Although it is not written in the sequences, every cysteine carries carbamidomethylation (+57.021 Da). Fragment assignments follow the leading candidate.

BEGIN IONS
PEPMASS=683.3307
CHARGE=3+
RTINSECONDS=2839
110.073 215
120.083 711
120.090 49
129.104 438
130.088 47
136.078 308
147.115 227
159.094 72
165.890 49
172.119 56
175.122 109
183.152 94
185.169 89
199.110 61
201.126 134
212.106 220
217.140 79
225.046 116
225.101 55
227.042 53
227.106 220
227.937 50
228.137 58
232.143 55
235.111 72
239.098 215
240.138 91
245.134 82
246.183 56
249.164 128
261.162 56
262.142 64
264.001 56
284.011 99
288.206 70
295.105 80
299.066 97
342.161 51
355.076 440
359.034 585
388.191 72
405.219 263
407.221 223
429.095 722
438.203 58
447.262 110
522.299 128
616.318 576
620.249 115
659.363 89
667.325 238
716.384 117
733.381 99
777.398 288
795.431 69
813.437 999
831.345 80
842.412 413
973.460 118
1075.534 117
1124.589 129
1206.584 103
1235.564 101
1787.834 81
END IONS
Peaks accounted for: 110.073 [immonium H] | 120.083 [immonium F] | 129.104 [y1-H2O] | 130.088 [y1-NH3] | 147.115 [y1] | 199.110 [int PE-CO] | 212.106 [int PN] | 227.106 [int PE] | 240.138 [b2-H2O] | 245.134 [int FP] | 261.162 [int FL] | 262.142 [y2] | 342.161 [int GHF] | 388.191 [b3-NH3] | 405.219 [b3] | 407.221 [y7 2+] | 438.203 [int PNPE] | 522.299 [y4] | 616.318 [b5] | 620.249 [int PEMFD] | 659.363 [y5] | 667.325 [int PGHFLD] | 716.384 [y6] | 795.431 [y7-H2O] | 813.437 [y7] | 842.412 [b7] | 973.460 [b8] | 1075.534 [y9] | 1206.584 [y10] | 1235.564 [b10]
ID: KEFPNPEMFDPGHFLDK (99%)
Monoisotopic mass: 2046.9509 Da; Precursor error: +9.4 ppm; Matched intensity: 57%; Cleavages seen: 10 of 16; Protein: Cytochrome P450 2C18 (CYP2C18, P33260); Neutral mass: 2046.970 Da

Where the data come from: The sample analysed here came from Homo sapiens. Fragmentation type: HCD.